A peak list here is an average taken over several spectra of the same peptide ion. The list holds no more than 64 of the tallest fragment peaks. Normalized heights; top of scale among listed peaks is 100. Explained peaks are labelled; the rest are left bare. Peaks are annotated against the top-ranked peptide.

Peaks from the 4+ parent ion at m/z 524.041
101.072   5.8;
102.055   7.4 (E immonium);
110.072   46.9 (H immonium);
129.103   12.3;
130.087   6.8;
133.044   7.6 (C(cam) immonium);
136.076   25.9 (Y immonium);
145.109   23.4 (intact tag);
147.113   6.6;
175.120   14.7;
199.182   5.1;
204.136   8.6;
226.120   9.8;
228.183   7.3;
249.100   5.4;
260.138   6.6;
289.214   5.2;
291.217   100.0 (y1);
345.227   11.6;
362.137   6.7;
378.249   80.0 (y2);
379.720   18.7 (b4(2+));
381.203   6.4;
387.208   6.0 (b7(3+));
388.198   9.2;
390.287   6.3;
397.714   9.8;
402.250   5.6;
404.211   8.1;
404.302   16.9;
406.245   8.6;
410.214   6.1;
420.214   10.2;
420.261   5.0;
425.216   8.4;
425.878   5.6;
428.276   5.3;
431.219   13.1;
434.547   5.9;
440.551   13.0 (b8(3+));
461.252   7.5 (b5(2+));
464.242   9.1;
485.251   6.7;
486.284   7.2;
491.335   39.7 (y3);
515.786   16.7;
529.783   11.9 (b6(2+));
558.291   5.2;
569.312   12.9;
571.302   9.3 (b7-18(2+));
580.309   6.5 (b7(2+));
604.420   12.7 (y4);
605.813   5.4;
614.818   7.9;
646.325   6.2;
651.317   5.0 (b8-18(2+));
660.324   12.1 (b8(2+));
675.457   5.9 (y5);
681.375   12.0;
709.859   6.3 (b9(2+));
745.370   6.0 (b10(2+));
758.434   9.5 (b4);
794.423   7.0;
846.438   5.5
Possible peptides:
1. [+144.1021]-EK[+144.1021]PDYHTC[+57.0215]VAIISK[+144.1021], very strong
PTMs: an iTRAQ 4-plex tag on the N-terminus, an iTRAQ 4-plex tag on K2, carbamidomethylation on C8 and an iTRAQ 4-plex tag on K14; Share of listed intensity explained: 57%; Backbone bonds with an ion: 10 of 13

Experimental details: Taxon: Plasmodium falciparum. Fragmentation type: HCD.